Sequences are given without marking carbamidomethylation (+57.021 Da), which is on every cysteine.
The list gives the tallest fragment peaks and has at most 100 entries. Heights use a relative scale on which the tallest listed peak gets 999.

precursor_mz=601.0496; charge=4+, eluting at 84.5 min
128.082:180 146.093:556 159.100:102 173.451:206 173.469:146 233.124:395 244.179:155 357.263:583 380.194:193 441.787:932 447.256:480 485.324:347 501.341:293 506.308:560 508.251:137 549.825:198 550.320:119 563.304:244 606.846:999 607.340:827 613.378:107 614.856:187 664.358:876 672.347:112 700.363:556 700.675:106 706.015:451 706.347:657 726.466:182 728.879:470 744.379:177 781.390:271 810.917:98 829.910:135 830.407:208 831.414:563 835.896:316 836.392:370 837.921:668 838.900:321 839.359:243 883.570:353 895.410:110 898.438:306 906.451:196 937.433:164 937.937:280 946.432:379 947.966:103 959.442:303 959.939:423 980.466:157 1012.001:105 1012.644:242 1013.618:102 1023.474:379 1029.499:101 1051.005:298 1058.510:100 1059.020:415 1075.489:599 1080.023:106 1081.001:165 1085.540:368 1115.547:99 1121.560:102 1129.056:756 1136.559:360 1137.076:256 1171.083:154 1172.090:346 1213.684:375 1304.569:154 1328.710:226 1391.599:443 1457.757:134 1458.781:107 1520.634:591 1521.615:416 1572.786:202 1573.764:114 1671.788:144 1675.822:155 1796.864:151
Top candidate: QSFQVHSDEDNSERIQQIIK
Estimated probability: 99%
Modified residues: none
Molecular formula: C101H161N31O37
Precursor mass error: +1.0 ppm
Matched intensity: 55%
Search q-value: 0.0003
Taxon: Mus musculus
Fragment ions:
606.846,z10^2
441.787,z7^2
664.358,z11^2
1129.056,z19^2
1075.489,c9
1520.634,c13
357.263,z3
831.414,c7
506.308,z8^2
146.093,c1
728.879,z12^2
1391.599,c12
959.939,c16^2 M+1
233.124,c2
946.432,c8
1023.474,c17^2
1085.540,z18^2
1136.559,c19^2
883.570,z7+H
485.324,z4
898.438,z15^2
959.442,c16^2
501.341,y4
830.407,c7-H
1572.786,z13+H
549.825,z9^2
380.194,c3
726.466,z6
744.379,c6
244.179,z2
1304.569,c11
508.251,c4
829.910,z14^2
1457.757,z12+H
895.410,c15^2
613.378,z5
1080.023,c18^2
1012.001,z17^2
947.966,z16^2

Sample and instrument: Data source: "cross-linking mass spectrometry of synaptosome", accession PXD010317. The sample comes from Mus musculus. Experimental condition: run type: fraction series; strain: C57BL/6; material: cerebellum; extract: synaptosome fraction; treatment: DSSO cross-linking; fraction: SCX fraction 18. Digested with trypsin. Fragmentation by ETD; spectra measured on LTQ Orbitrap Elite.